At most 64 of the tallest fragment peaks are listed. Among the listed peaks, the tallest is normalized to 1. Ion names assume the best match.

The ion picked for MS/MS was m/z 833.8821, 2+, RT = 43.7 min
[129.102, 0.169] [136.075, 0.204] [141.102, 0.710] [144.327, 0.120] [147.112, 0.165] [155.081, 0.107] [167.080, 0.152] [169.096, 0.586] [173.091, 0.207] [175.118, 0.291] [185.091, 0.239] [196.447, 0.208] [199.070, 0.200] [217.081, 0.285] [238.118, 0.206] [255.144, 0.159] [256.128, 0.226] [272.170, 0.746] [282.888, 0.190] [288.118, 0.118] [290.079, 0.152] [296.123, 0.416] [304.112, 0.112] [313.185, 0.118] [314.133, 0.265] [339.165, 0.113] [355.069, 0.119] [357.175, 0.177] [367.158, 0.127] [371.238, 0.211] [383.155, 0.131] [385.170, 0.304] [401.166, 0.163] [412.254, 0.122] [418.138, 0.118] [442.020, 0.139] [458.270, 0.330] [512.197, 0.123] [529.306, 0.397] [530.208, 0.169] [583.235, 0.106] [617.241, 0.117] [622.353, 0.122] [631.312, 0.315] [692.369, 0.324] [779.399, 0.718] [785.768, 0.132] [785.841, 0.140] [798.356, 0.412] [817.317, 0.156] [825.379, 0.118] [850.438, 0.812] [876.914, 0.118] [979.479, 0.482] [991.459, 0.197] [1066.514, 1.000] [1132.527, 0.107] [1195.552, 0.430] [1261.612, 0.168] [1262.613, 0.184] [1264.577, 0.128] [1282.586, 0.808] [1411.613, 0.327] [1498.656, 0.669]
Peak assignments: y1+ +R at 175.118 | y2+ +P at 272.170 | y3+ +V at 371.238 | y4+ +S at 458.270 | y5+ +A at 529.306 | y6+ +Y at 692.369 | y7+ +S at 779.399 | y8+ +A at 850.438 | y9+ +E at 979.479 | y10+ +S at 1066.514 | y11+ +E at 1195.552 | y12+ +S at 1282.586 | y14+ +SE at 1498.656 | y15++ +P at 798.356 | b2+ +AP at 169.096 | b3+ +S at 256.128 | b4+ +E at 385.170 | b8+ at 817.317 | y2-NH3+ at 255.144 | y12-H2O+ at 1264.577 | b3-H2O+ at 238.118 | b4-H2O+ at 367.158 | b6-H2O+ at 583.235 | a2+ at 141.102 | a4+ at 357.175 | internal PS-H2O at 167.080 | internal PS at 185.091 | internal SE-H2O at 199.070 | internal SE at 217.081 | internal SEA at 288.118 | internal PSE-H2O at 296.123 | internal SES at 304.112 | internal PSE at 314.133 | internal PSES at 401.166 | internal PSESE at 530.208 | internal PSESES at 617.241 | Y immonium at 136.075
Top hit: APSESESEASYASVPR
P(correct): 99%
Modifications: none
Precursor error: +0.9 ppm
Share of listed intensity explained: 75%
Protein: Tight junction protein 3 (tjp3, A0A671U5G7)
Taxon: Sparus aurata
Precursor neutral mass: 1665.750 Da
Residues whose order the peaks leave open: none

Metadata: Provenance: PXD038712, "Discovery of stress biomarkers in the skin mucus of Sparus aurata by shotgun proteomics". The specimen is from Sparus aurata. Sample details: material: skin mucus; treatment: repeated net-handling. The protease here was trypsin. Acquisition instrument: Q Exactive.